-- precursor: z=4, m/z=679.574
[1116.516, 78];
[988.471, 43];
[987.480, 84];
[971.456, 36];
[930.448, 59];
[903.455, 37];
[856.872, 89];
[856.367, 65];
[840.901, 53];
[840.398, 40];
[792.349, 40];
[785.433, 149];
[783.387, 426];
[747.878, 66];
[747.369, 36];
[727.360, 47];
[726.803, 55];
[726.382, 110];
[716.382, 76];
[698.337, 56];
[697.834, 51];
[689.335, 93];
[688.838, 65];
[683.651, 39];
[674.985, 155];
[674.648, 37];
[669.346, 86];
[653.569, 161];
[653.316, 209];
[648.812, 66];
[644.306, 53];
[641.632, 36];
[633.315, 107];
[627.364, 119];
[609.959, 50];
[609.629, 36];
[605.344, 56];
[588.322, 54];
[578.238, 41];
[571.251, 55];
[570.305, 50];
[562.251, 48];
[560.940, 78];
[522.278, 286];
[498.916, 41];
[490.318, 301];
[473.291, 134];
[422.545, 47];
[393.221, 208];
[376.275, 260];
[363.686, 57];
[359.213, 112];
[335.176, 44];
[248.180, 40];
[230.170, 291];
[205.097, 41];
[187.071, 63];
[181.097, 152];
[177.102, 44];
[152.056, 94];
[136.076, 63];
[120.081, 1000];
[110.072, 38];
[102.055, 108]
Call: (tmt)-EYFGGFGEVES(ph)IELPM(ox)DNK(tmt) (95%)
PTMs: a TMT 6/10/11-plex tag on the N-terminus, phosphorylation on S11, oxidation on M16 and a TMT 6/10/11-plex tag on K19; Calculated monoisotopic mass: 2714.2592 Da; Source protein: Heterogeneous nuclear ribonucleoprotein D0 (HNRNPD, Q14103); Protein's organism: Homo sapiens; Measured neutral mass: 2714.267 Da; Stretches of unproven order: V9-M16
Annotation:
| m/z | ion |
|---|---|
| 120.081 | imm F |
| 783.387 | b5 |
| 490.318 | y2 |
| 230.170 | whole tag |
| 522.278 | b2 |
| 376.275 | y1 |
| 785.433 | y5-CH4SO |
| 473.291 | y2-NH3 |
| 359.213 | b1 |
| 102.055 | imm E |
| 669.346 | b3 |
| 987.480 | b7 |
| 1116.516 | b8 |
| 136.076 | imm Y |
| 187.071 | GE internal |
| 930.448 | b6 |
| 605.344 | y3 |
| 588.322 | y3-NH3 |
| 177.102 | FG-CO internal |
| 988.471 | b7 M+1 |
| 205.097 | FG internal |

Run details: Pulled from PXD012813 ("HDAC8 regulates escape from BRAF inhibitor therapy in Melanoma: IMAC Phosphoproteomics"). Sample species: Homo sapiens. Sample conditions: material: melanoma cell line cells; extract: IMAC phosphoserine/phosphothreonine enrichment (phosphotyrosine IP flow-through); fraction: fraction 08. Acquisition instrument: Q Exactive.